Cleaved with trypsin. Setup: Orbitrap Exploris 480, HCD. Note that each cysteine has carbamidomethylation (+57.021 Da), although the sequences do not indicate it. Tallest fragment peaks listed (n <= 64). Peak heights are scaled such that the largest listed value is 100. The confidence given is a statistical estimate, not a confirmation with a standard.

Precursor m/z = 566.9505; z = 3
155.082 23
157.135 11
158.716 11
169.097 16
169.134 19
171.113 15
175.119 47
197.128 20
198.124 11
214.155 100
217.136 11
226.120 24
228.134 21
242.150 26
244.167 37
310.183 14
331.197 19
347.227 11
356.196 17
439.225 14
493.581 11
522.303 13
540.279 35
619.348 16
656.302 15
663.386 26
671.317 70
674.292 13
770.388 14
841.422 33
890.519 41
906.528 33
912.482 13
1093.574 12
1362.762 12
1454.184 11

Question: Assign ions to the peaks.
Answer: [(175.119, "y1"), (439.225, "y3"), (540.279, "y4"), (671.317, "y5"), (770.388, "y6"), (841.422, "y7"), (242.150, "b2"), (674.292, "b6"), (214.155, "a2"), (171.113, "int. AV")]

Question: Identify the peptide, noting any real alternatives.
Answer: QLSDTELAAVMTYTR - almost certain, 99%

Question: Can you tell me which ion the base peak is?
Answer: mz=214.155; ion=a2; description=the first 2 residues (QL), charge 1+, minus CO

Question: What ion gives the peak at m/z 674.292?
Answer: That peak, m/z 674.292, is b6: the first 6 residues (QLSDTE), charge 1+.